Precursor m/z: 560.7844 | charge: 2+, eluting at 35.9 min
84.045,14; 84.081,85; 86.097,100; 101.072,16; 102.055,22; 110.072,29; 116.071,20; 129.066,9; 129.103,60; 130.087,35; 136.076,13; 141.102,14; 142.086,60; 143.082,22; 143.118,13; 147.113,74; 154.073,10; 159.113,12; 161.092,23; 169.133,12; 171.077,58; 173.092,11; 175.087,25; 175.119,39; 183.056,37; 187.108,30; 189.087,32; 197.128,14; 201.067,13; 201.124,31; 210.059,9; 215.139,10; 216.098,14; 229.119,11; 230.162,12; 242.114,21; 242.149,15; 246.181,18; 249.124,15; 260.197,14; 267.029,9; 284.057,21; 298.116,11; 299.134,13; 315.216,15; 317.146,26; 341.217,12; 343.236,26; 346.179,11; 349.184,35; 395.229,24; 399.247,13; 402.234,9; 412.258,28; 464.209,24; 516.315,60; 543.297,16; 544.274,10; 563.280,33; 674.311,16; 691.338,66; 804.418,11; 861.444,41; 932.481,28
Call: STAGIQVDSSR
Certainty: confident, 99%
Modifications: none
Calculated mass: 1119.5520 Da
Explained intensity: 38%
Residues the ladder does not order: S1-T2
What each peak is:
ion	m/z
Imm-L/I	86.097
y6	691.338
b2-H2O	171.077
y8	861.444
y1	175.119
y3	349.184
y5	563.280
b2	189.087
y9	932.481
b4	317.146
y4	464.209
a2	161.092
b3-H2O	242.114
Imm-Q	101.072
y6-NH3	674.311
internal AGI	242.149
Imm-Q-NH3	84.045
b4-H2O	299.134
internal IQV	341.217
y7	804.418

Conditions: The study covers Caenorhabditis elegans and Homo sapiens. Enzyme: trypsin. Note that the data were acquired on Q Exactive HF with HCD fragmentation.